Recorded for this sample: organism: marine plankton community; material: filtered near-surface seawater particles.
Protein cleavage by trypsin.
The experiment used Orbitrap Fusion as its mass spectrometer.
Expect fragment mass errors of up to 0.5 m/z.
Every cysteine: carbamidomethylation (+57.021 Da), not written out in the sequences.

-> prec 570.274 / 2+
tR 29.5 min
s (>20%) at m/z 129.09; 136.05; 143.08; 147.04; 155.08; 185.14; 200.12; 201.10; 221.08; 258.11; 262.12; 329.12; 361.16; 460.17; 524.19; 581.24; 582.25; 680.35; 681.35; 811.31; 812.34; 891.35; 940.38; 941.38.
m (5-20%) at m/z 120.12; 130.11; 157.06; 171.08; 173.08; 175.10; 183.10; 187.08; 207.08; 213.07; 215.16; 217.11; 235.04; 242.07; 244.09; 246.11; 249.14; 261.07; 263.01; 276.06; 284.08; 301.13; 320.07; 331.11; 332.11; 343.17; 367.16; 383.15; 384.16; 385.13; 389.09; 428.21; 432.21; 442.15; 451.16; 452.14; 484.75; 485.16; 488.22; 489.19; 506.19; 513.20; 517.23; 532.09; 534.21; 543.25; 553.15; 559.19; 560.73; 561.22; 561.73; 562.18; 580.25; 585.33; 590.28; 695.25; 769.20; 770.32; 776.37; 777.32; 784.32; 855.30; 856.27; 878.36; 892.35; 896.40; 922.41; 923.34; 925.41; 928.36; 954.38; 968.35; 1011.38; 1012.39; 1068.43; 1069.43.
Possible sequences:
- AGAEMVGYVDK, probability 0.99
Elemental formula: C49H78N12O17S
Calculated mass: 1138.5329 Da
Intensity explained: 51%
Bonds covered: 10 of 10
Measured neutral mass: 1138.533 Da
Residues whose order the peaks leave open: none
Assignments:
| m/z | ion |
|---|---|
| 129.09 | b2 or y1-H2O |
| 136.05 | imm. Y |
| 147.04 | y1 |
| 200.12 | b3 |
| 244.09 | y2-H2O |
| 262.12 | y2 |
| 301.13 | a4 |
| 329.12 | b4 |
| 343.17 | y3-H2O |
| 361.16 | y3 |
| 442.15 | b5-H2O |
| 460.17 | b5 |
| 506.19 | y4-H2O or y9 2+ |
| 524.19 | y4 |
| 559.19 | b6 |
| 561.22 | precursor-H2O 2+ |
| 581.24 | y5 |
| 582.25 | y5 isotope |
| 680.35 | y6 |
| 681.35 | y6 isotope |
| 811.31 | y7 |
| 812.34 | y7 isotope |
| 878.36 | b9 |
| 922.41 | y8-H2O |
| 923.34 | y8-NH3 |
| 940.38 | y8 |
| 941.38 | y8 isotope |
| 1011.38 | y9 |
| 1012.39 | y9 isotope |
| 1068.43 | y10 |